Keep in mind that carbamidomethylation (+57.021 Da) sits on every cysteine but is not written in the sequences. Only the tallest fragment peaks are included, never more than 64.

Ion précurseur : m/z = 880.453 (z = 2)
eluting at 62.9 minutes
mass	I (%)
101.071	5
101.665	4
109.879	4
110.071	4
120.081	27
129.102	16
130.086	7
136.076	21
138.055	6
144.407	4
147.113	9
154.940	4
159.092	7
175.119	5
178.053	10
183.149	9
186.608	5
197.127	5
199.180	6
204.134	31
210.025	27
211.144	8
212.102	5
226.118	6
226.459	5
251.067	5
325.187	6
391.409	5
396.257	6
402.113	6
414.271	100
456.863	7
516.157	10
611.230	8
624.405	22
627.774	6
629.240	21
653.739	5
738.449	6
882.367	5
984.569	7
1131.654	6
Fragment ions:
ion	m/z
y1 +K	147.113
y2 +G	204.134
y4 +PL	414.271
y6 +PI	624.405
y7 +N	738.449
y10 +FFV	1131.654
y1-H2O	129.102
y1-NH3	130.086
y4-H2O	396.257
internal-PI-CO	183.149
internal-PI	211.144
internal-NP	212.102
internal-NPI	325.187
imm(F)	120.081
First choice: [Carbamyl]-ENDNLFFVNPIPLGK [firm]
Mods: carbamylation on the N-terminus
Formula: C81H122N20O24
Monoisotopic mass: 1758.8941 Da
Share of listed intensity explained: 54%
Bonds covered: 6 of 14
Protein match: DnaJ homolog subfamily B member 13 (DNAJB13, P59910)

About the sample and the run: The sample is from Homo sapiens. Sample conditions: material: ejaculated spermatozoa. The peptides come from proteins digested with trypsin. These are HCD spectra.